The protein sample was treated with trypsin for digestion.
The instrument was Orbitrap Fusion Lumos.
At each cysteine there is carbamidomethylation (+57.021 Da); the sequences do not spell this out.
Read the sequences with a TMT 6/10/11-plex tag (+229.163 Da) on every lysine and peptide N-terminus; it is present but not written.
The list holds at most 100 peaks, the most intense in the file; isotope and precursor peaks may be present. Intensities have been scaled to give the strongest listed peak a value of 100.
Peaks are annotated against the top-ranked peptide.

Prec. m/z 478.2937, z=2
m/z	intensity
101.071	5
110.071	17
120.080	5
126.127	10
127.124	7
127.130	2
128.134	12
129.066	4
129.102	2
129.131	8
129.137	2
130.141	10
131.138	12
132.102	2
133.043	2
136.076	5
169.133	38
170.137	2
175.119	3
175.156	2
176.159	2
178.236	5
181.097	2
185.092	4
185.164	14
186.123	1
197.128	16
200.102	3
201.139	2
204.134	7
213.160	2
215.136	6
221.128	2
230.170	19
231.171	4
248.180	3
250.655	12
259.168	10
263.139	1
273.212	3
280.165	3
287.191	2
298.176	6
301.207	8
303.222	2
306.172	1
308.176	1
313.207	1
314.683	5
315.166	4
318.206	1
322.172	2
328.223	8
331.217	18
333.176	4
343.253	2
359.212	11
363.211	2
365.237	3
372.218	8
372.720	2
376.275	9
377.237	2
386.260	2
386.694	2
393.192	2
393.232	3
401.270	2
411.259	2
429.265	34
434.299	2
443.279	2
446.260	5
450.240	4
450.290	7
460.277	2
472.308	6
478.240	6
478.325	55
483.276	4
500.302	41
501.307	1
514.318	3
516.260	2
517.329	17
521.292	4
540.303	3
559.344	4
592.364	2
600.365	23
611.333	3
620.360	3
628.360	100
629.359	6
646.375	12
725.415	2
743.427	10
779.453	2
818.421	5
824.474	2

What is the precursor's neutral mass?
By the relation M = (m/z − 1.00728) × 2, M is 954.573 Da.

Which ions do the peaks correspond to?
132.102 y1 +L
328.223 y3 +PV
301.207 b1 +A
429.265 b2 +Q
500.302 b3 +A
628.360 b4 +Q
725.415 b5 +P
824.474 b6 +V
213.160 y2-H2O
411.259 b2-H2O
483.276 b3-NH3
611.333 b4-NH3
273.212 a1
401.270 a2
472.308 a3
600.365 a4
101.071 Q immonium
230.170 cleaved tag
126.127 tag reporter
127.124 tag reporter
127.130 tag reporter
128.134 tag reporter
129.131 tag reporter
129.137 tag reporter
130.141 tag reporter
131.138 tag reporter
231.171 cleaved tag+i
501.307 b3+i
629.359 b4+i

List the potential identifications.
AQAQPVL (95%)